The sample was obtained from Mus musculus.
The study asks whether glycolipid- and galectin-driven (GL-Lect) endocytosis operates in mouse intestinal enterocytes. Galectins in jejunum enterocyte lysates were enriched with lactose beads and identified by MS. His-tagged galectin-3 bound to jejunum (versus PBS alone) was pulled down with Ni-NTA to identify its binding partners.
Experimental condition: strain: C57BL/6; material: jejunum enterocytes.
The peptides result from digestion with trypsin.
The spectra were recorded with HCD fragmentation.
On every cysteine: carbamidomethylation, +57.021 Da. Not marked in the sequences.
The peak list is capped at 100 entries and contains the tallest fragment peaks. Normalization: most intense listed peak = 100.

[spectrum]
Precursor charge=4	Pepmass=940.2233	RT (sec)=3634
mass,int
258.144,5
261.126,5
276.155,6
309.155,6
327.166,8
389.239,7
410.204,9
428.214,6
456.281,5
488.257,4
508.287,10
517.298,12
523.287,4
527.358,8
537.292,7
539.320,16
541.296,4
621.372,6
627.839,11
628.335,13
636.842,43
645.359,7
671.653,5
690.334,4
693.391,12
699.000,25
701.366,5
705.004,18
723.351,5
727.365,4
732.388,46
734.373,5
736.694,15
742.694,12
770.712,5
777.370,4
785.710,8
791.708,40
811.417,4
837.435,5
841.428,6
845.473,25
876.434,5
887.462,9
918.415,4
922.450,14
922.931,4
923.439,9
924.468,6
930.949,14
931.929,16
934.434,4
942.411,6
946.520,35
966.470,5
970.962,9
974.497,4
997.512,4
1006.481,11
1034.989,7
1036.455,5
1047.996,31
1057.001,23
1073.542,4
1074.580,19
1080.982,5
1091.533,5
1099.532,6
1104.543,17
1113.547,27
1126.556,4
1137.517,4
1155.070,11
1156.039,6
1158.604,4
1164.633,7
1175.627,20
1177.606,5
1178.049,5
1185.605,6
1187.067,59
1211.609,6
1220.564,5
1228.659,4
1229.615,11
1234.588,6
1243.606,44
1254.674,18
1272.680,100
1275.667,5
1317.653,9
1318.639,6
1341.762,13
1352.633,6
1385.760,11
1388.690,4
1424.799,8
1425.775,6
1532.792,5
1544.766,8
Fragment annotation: y2 at 276.155; y3 at 389.239; y5 at 517.298; y6 at 645.359; y7 at 732.388; y8 at 845.473; y9 at 946.520; y10 at 1074.580; y11 at 1175.627; y12 at 1272.680; y12 2+ at 636.842; y13 at 1385.760; y13 2+ at 693.391; y14 at 1532.792; y23 2+ at 1185.605; b5 at 508.287; b6 at 621.372; b8 at 837.435; b9 at 974.497; b10 2+ at 537.292; b12 at 1317.653; b13 at 1388.690; b14 2+ at 723.351; b15 at 1544.766; b16 2+ at 841.428; b19 2+ at 970.962; b20 2+ at 1006.481; b21 2+ at 1057.001; b21 3+ at 705.004; b22 2+ at 1113.547; b22 3+ at 742.694; b23 2+ at 1187.067; b23 3+ at 791.708; b24 2+ at 1243.606; y2-H2O at 258.144; y6-NH3 at 628.335; y11-NH3 at 1158.604; y12-H2O at 1254.674; y12-H2O 2+ at 627.839; b21-H2O 2+ at 1047.996; b22-H2O 2+ at 1104.543; b23-H2O 2+ at 1178.049; b24-H2O 2+ at 1234.588; int. LM(+15.99) at 261.126; int. PTQ-H2O at 309.155; int. PTQ at 327.166; int. PTQT at 428.214; int. PTQTI at 541.296
Candidate: VISHAISEHVEDAGVHSGDATLM(+15.99)LPTQTISQGAIEK (confident, 99%)
Molecular formula: C160H261N45O57S; Calculated monoisotopic mass: 3756.8629 Da; Error: +0.3 ppm; Explained intensity: 68%; Backbone bonds with an ion: 25 of 35; Source protein: Carbamoyl-phosphate synthase [ammonia], mitochondrial (Cps1, Q8C196); Organism: Mus musculus; Precursor neutral mass: 3756.864 Da